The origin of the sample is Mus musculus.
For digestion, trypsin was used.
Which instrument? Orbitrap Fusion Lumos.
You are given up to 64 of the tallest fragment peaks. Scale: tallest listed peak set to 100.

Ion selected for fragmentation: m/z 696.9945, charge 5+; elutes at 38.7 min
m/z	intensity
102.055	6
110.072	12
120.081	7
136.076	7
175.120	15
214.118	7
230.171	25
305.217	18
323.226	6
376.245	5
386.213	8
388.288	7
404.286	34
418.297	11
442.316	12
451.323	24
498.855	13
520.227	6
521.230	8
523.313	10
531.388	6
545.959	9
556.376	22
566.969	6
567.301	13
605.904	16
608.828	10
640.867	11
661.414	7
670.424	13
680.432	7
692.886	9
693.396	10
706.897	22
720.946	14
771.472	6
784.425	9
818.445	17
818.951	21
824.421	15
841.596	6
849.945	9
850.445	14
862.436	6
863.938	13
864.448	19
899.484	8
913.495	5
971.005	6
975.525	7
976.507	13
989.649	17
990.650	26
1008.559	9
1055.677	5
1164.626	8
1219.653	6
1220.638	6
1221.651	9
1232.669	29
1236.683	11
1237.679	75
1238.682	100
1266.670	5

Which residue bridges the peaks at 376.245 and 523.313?
The interval measures 147.068 and matches phenylalanine (F), residue mass 147.068.

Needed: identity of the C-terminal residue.
Lysine (K)

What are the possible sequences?
1) (+304.21)-AFWDVHRPVPGC(+57.02)VNTTEVDIK(+304.21)K(+304.21) (confidence 0.99)

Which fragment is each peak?
102.055  imm(E)
110.072  imm(H)
120.081  imm(F)
376.245  b1
442.316  y2++
451.323  y1
498.855  y3++
523.313  b2
556.376  y4++
605.904  y5++
608.828  b7++
661.414  y6-H2O++
670.424  y6++
693.396  parent-H2O^5
706.897  b9++
720.946  y7++
771.472  y8++
824.421  b4
863.938  b12++
913.495  b13++

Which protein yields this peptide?
Regulator of G-protein signaling 7 (Rgs7, O54829), residues 195 to 216.

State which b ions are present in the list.
b1, b2, b4, b7, b9, b12 and b13.

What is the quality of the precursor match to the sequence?
m/z (calc) = 696.9907; error = +5.5 ppm.

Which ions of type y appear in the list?
y1, y2, y3, y4, y5, y6, y7 and y8.